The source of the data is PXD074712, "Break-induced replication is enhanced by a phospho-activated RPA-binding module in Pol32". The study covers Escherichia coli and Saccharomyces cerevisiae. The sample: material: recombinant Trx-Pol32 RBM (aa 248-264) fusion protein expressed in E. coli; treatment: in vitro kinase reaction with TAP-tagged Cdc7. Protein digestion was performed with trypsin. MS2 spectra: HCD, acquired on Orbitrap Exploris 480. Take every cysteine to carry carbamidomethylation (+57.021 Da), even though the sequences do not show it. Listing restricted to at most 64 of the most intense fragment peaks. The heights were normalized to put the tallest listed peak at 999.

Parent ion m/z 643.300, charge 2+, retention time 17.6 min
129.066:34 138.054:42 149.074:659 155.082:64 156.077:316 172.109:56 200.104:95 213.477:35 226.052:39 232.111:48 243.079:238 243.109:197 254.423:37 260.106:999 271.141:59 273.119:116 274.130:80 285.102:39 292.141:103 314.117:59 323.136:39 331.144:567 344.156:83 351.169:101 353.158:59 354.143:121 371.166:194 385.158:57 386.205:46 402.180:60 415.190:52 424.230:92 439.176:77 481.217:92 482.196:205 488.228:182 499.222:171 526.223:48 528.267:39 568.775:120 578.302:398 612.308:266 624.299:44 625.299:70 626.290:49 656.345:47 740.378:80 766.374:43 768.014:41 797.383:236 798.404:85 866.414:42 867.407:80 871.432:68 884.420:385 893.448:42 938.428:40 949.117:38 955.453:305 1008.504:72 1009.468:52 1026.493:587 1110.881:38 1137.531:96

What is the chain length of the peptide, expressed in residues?
12 residues in total.

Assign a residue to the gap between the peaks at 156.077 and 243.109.
The two peaks differ by 87.032; this matches serine (S), residue mass 87.032.

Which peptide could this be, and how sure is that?
MQAASGQLQQSH, 0.99

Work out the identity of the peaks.
156.077 y1 | 243.109 y2 | 371.166 y3 | 499.222 y4 | 612.308 y5 | 740.378 y6 | 797.383 y7 | 884.420 y8 | 955.453 y9 | 1026.493 y10 | 260.106 b2 | 331.144 b3 | 402.180 b4 | 353.158 y3-H2O | 354.143 y3-NH3 | 481.217 y4-H2O | 482.196 y4-NH3 | 866.414 y8-H2O | 867.407 y8-NH3 | 938.428 y9-NH3 | 1009.468 y10-NH3 | 1137.531 y11-NH3 | 568.775 y11-H2O^2 | 243.079 b2-NH3 | 314.117 b3-NH3 | 385.158 b4-NH3 | 232.111 a2 | 172.109 internal-QA-CO | 200.104 internal-QA | 271.141 internal-QAA | 273.119 internal-SGQ | 344.156 internal-QQS | 386.205 internal-SGQL

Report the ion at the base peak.
Ion b2 is the peak at m/z 260.106: the first 2 residues (MQ), charge 1+.

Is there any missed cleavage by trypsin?
There are none.